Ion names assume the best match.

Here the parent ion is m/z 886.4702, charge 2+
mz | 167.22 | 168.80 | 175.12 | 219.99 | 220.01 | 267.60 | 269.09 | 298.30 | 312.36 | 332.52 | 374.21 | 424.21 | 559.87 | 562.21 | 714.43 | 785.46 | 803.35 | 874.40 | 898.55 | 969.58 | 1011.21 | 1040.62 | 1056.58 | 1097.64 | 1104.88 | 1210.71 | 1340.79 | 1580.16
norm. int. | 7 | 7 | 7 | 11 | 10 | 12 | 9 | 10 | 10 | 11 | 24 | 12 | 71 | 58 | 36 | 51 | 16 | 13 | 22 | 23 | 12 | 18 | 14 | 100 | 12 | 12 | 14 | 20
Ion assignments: y1 +R (175.12), y3 +AQ (374.21), y6 +QLV (714.43), y7 +A (785.46), y8 +L (898.55), y9 +A (969.58), y10 +A (1040.62), y11 +G (1097.64), y12 +L (1210.71), b5 (562.21), b8 +LGA (803.35), b9 +A (874.40)
Candidate: [Carbamyl]-SSSQELGAALAQLVAQR [near certain, 99%]
Modified residues: carbamylation on the N-terminus; Monoisotopic mass: 1770.9224 Da; Matched intensity: 61%; Bond coverage: 9 of 16; From protein: 6-phosphogluconolactonase (PGLS, O95336); Residues: 13-29

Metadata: Sample origin: Homo sapiens. Sample conditions: strain: NB4; material: cells; medium: RPMI-1640; method: label-free nanoLC-MS/MS, Q Exactive, Top10 HCD. Method used for fragmentation: HCD.